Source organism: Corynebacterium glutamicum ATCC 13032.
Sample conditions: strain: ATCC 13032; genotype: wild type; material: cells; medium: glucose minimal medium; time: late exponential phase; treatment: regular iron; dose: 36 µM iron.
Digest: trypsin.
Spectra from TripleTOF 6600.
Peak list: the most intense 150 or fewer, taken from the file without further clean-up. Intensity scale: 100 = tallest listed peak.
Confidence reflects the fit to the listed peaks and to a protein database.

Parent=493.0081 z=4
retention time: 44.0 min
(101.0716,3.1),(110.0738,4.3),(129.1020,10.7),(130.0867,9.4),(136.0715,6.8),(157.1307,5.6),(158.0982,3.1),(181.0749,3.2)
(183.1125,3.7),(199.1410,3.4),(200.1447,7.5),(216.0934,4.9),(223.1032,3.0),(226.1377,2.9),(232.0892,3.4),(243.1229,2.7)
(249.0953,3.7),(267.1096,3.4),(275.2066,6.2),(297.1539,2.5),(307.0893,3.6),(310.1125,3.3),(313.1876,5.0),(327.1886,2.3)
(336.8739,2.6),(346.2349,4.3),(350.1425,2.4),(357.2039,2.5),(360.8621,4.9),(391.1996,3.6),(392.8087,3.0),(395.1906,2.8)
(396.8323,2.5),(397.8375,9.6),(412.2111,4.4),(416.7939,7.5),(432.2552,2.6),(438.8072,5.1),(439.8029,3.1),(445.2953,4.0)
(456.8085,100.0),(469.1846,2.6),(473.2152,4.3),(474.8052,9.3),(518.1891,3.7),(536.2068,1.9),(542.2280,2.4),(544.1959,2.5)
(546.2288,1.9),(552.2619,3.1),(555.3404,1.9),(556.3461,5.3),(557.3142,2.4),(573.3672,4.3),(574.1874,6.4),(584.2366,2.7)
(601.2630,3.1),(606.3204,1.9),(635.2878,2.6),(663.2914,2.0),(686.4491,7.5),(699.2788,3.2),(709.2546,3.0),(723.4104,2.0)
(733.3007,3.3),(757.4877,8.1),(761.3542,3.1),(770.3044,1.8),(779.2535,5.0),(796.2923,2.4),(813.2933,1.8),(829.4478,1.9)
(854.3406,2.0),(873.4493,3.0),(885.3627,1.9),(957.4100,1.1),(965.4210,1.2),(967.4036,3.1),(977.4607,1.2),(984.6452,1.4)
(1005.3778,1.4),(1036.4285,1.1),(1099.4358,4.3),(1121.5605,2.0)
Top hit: NPEHGDYATNIALQVAKK
Confidence: 90%
PTMs: none
Elemental formula: C86H137N25O28
Theoretical neutral mass: 1968.0065 Da
Mass error: -1.6 ppm
Share of listed intensity explained: 15%
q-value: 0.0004
From protein: Arginine--tRNA ligase (argS, P35868)
Position in protein: 39-56
Protein's organism: Corynebacterium glutamicum
Measured neutral mass: 1968.003 Da
Matched peaks:
mz,ion
101.0716,Imm-Q
129.1020,y1-H2O
130.0867,y1-NH3
275.2066,y2
556.3461,y5-NH3
573.3672,y5
686.4491,y6
757.4877,y7
1099.4358,b10